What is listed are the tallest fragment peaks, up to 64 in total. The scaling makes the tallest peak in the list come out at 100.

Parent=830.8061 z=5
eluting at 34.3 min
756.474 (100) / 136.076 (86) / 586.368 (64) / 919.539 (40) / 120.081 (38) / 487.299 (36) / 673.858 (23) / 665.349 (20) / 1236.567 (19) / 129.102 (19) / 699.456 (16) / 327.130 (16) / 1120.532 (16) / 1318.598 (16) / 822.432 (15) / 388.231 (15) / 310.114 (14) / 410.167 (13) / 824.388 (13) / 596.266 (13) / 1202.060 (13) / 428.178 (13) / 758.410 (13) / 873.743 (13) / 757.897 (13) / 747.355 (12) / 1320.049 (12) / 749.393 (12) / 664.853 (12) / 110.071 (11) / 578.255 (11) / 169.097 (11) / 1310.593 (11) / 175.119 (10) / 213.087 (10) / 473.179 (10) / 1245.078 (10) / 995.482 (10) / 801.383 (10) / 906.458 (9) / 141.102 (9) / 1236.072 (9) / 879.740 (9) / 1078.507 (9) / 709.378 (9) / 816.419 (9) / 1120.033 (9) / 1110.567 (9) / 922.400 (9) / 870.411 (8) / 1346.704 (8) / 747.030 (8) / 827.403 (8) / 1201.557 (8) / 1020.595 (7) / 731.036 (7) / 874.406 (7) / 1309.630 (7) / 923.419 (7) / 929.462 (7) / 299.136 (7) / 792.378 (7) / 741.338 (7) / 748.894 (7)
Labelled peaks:
imm(H): 110.071
imm(F): 120.081
imm(Y): 136.076
int(AP-CO): 141.102
int(AP): 169.097
y(1): 175.119
int(PD): 213.087
b(3): 310.114
int(PDN): 327.130
y(3): 388.231
int(PDNT): 428.178
b(4): 473.179
y(4): 487.299
y(5): 586.368
int(PAPDNT): 596.266
y(12)-H2O^2: 664.853
y(12)-NH3^2: 665.349
y(12)^2: 673.858
y(6): 699.456
y(13)^2: 709.378
b(19)^3: 747.030
y(14)-H2O^2: 748.894
y(14)-NH3^2: 749.393
y(7): 756.474
y(14)^2: 757.897
b(20)^3: 801.383
y(15)-H2O^2: 822.432
parent-NH3^5: 827.403
y(8): 919.539
b(8): 922.400
y(26)^3: 995.482
y(9): 1020.595
b(19)^2: 1120.033
b(19)^2 M+1: 1120.532
b(20)^2: 1201.557
b(20)^2 M+1: 1202.060
b(21)-H2O^2: 1236.072
b(21)-NH3^2: 1236.567
b(21)^2: 1245.078
b(22)^2: 1318.598
y(12): 1346.704
Putative peptide: DGHYYSKAPFISHKDIESYYSFPAPDNTYGIVVNVR, probability 99%
Molecular formula: C192H273N47O57 | Calculated monoisotopic mass: 4148.9908 Da | Precursor mass error: +0.8 ppm | Matched intensity: 77% | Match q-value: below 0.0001 | Protein match: Uncharacterized protein (Amuc_0464, B2UNJ0) | Position in protein: 60-95 | Taxon: Akkermansia muciniphila | Measured neutral mass: 4148.994 Da

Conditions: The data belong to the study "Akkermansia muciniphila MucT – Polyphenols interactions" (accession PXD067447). Sample organism: Akkermansia muciniphila ATCC BAA-835. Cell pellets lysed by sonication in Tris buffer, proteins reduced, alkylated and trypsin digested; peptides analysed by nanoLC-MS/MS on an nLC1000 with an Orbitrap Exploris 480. Recorded for this sample: strain: MucT (ATCC BAA-835); material: cells; medium: basal medium; treatment: vehicle control; time: 21 h. Proteins were digested with trypsin. Acquisition: HCD on Orbitrap Exploris 480.